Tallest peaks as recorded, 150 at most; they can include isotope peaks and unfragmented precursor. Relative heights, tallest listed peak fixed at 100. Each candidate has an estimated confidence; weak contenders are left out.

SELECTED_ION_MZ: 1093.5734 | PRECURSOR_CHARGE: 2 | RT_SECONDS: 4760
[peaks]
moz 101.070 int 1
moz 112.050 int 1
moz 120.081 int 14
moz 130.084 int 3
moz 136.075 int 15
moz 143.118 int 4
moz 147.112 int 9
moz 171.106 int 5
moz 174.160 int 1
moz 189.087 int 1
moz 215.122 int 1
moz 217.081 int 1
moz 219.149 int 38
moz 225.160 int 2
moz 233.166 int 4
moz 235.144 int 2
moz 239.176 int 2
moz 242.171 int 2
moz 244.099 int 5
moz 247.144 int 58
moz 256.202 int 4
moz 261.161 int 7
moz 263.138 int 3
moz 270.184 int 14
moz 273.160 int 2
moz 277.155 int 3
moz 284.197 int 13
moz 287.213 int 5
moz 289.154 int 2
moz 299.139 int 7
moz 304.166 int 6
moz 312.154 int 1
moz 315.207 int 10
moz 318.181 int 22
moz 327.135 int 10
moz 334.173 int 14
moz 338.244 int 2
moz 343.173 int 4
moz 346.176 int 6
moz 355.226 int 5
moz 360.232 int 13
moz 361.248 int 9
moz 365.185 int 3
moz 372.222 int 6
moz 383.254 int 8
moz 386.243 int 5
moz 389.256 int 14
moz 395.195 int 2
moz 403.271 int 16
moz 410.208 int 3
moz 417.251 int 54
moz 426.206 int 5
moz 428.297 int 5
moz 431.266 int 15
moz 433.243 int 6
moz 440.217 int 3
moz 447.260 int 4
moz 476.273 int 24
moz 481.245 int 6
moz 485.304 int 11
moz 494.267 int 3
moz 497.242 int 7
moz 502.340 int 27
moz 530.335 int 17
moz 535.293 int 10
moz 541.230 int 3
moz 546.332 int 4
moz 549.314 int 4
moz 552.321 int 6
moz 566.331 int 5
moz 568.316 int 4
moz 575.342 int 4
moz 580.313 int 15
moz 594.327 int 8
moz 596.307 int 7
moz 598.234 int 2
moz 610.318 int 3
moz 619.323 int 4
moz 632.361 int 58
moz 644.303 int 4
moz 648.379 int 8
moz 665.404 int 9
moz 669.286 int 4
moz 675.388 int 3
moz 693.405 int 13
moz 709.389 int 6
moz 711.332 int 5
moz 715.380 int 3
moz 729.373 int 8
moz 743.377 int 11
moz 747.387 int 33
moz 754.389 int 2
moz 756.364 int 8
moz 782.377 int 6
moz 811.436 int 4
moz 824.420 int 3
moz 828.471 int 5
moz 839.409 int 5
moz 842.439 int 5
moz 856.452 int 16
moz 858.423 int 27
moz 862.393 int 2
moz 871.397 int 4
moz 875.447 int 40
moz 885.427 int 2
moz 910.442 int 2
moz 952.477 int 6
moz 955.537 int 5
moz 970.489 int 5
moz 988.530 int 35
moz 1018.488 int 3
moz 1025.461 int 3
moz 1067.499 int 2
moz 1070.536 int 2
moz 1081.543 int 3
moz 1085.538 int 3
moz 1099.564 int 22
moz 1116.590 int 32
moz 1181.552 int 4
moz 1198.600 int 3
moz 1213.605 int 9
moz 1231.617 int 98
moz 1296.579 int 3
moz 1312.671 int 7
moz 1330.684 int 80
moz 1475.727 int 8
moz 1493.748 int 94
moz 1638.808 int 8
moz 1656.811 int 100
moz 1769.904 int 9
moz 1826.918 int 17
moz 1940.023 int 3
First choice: VFLGIYYVDQIQDGVDTIK
Match probability: 99%
Mods: none
Chemical formula: C102H156N22O31
Calculated monoisotopic mass: 2185.1307 Da
Backbone bonds with an ion: 16 of 18
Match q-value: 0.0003
Source protein: Soluble cell wall protein (SCW4, A6ZUT5)
Residues: 189-207
Precursor neutral mass: 2185.132 Da
Peak assignments: y14 (1656.81) | y11 (1231.62) | y13 (1493.75) | y12 (1330.68) | b2 (247.14) | y6 (632.36) | b4 (417.25) | y8 (875.45) | a2 (219.15) | y9 (988.53) | y7 (747.39) | y10 (1116.59) | y8-NH3 (858.42) | a5 (502.34) | y4 (476.27) | internal FLG (318.18) | y10-NH3 (1099.56) | y16 (1826.92) | b5 (530.34) | b7 (856.45) | Imm-Y (136.08) | internal FLGI (431.27) | a4 (389.26) | Imm-F (120.08) | b3 (360.23) | internal LGI (284.20) | b6 (693.41) | internal YY (327.14) | a6 (665.40) | y11-H2O (1213.61) | y1 (147.11) | y15 (1769.90) | y3 (361.25) | y13-H2O (1475.73) | y14-H2O (1638.81) | y7-H2O (729.37) | internal FL (261.16) | y12-H2O (1312.67) | internal GIYY (497.24) | internal YY-CO (299.14) | a7 (828.47) | internal YYV (426.21) | b8 (955.54) | internal LGIY (447.26) | y5 (575.34) | internal FL-CO (233.17) | internal YV (263.14) | internal IY (277.16) | b10 (1198.60) | y17 (1940.02) | internal YYVD (541.23) | internal IYY (440.22) | b6-H2O (675.39) | internal YV-CO (235.14) | Imm-Q (101.07) | internal DT (217.08) | internal DT-CO (189.09)

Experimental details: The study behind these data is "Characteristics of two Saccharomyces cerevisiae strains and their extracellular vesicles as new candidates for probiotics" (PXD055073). Organism of origin: Saccharomyces cerevisiae. Experimental condition: material: extracellular vesicles. Protein cleavage by trypsin. Spectra were acquired on Q Exactive.